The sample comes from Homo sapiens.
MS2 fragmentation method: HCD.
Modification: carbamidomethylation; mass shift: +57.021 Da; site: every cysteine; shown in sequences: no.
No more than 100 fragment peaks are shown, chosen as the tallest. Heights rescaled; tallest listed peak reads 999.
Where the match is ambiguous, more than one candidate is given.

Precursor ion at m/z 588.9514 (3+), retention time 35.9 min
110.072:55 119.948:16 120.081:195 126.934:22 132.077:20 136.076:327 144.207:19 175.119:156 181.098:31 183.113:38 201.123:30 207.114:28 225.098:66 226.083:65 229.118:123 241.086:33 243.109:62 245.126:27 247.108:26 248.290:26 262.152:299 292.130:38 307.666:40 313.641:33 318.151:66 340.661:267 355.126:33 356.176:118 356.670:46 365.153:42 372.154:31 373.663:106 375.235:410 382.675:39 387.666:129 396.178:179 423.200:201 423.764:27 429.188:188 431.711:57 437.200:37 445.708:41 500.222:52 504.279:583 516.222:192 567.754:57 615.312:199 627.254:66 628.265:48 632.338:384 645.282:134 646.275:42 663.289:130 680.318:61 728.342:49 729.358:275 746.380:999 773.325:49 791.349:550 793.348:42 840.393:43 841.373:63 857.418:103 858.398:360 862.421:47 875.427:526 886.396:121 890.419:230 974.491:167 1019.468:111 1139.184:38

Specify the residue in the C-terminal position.
That is arginine (R).

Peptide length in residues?
Residues: 14.

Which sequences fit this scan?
{"YQHSFQVENQELSR": 0.99}

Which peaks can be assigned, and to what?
{"746.380": "y6+", "504.279": "y4+", "791.349": "b6+", "875.427": "y7+", "375.235": "y3+", "632.338": "y5+", "858.398": "y7-NH3+", "136.076": "imm(Y)", "262.152": "y2+", "729.358": "y6-NH3+", "890.419": "b7+", "615.312": "y5-NH3+", "120.081": "imm(F)", "516.222": "b4+", "429.188": "b3+", "396.178": "b6++", "974.491": "y8+", "175.119": "y1+", "645.282": "b5-H2O+", "663.289": "b5+", "387.666": "b6-NH3++", "229.118": "internal-VE", "1019.468": "b8+", "857.418": "y7-H2O+", "225.098": "internal-HS", "243.109": "internal-NQ", "110.072": "imm(H)", "500.222": "internal-QHSF", "862.421": "a7+", "445.708": "b7++", "307.666": "y5-H2O++", "183.113": "internal-LS-H2O", "292.130": "b2+", "437.200": "b7-NH3++", "372.154": "internal-ENQ", "201.123": "internal-LS", "245.126": "y2-NH3+"}

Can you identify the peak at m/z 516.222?
The peak at m/z 516.222 comes from b4+, that is, the first 4 residues (YQHS), charge 1+.

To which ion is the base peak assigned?
The annotation at m/z 746.380 is y6+, which stands for the last 6 residues (NQELSR), charge 1+.

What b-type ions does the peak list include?
b2, b3, b4, b5, b6, b7 and b8.

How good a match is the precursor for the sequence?
The computed m/z is 588.9482; the error is therefore +5.5 ppm.